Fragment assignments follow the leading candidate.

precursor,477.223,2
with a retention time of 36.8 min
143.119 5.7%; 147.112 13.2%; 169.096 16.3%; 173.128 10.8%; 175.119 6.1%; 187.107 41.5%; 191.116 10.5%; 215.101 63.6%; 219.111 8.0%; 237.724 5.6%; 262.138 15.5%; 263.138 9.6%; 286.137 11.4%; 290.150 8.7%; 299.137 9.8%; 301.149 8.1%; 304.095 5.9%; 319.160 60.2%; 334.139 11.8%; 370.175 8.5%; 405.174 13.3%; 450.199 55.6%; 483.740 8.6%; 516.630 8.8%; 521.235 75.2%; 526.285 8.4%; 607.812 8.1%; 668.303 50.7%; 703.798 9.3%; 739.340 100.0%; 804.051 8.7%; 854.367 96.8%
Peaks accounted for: 147.112 y(1) | 187.107 a(2) | 191.116 internal AF-CO | 215.101 b(2) | 219.111 internal AF | 262.138 y(2) | 286.137 b(3) | 290.150 internal AFA | 301.149 y(3)-H2O | 304.095 internal MGD | 319.160 y(3) | 334.139 internal DAF | 370.175 y(7)^2 | 405.174 internal DAFA | 450.199 y(4) | 521.235 y(5) | 668.303 y(6) | 739.340 y(7) | 854.367 y(8)
Possible identities:
- VDAFAMGDK | confident, 99%
Chemical formula: C41H64N10O14S | Calculated monoisotopic mass: 952.4324 Da | Cleavages seen: 8 of 8 | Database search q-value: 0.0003 | Measured neutral mass: 952.431 Da

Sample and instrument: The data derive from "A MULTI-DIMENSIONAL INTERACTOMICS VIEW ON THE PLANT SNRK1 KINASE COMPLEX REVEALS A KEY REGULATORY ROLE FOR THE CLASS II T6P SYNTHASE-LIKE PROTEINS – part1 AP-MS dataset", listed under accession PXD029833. The sample was obtained from Arabidopsis thaliana. Digestion protease: trypsin.